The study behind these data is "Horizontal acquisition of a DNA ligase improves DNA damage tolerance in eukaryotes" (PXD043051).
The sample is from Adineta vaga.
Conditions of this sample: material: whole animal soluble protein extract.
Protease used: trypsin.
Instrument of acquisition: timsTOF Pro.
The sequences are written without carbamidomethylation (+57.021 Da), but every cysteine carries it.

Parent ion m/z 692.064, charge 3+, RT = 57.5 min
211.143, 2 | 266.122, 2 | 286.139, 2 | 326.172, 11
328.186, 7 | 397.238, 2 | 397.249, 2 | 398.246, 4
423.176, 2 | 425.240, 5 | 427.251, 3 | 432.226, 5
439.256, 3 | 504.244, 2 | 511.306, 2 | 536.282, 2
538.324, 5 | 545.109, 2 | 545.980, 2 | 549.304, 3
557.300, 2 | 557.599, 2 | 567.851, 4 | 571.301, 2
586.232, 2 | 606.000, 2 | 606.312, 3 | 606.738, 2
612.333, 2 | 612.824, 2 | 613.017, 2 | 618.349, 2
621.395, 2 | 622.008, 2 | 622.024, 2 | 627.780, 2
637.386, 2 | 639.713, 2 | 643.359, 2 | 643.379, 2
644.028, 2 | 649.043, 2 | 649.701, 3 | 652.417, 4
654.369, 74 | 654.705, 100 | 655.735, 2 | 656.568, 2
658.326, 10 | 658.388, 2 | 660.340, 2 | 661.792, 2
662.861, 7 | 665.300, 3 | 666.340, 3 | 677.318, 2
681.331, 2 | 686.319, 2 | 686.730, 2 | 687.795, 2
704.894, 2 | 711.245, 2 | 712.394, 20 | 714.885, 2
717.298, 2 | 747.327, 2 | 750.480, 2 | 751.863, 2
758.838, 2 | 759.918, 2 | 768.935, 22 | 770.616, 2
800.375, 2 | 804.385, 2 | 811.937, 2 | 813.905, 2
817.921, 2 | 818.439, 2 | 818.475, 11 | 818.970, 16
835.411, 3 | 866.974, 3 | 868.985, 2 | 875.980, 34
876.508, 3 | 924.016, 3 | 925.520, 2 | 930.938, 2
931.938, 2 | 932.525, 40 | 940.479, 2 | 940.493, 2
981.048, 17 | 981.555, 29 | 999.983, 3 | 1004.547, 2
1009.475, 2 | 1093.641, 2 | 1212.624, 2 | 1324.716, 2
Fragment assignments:
y4 432.226
y6 658.326
y9 940.493
y11++ 606.312
y12 1324.716
y12++ 662.861
y13++ 712.394
y14++ 768.935
y15++ 818.475
y16++ 875.980
y17++ 932.525
y18++ 981.048
y18+++ 654.369
b2 211.143
b4 439.256
b5 538.324
b7 750.480
b10++ 567.851
y14-H2O++ 759.918
y16-H2O++ 866.974
y17-NH3++ 924.016
int PID 326.172
int IDV 328.186
int PIDV 425.240
y18+++ iso1 654.705
y15++ iso1 818.970
y18++ iso1 981.555
Plausible peptides: {"IPIDVIVLDRPGKPEGPMK": "firm, 99%"}
Modified residues: none
Molecular formula: C94H160N24O26S
Share of listed intensity explained: 74%
Bond coverage: 11 of 18
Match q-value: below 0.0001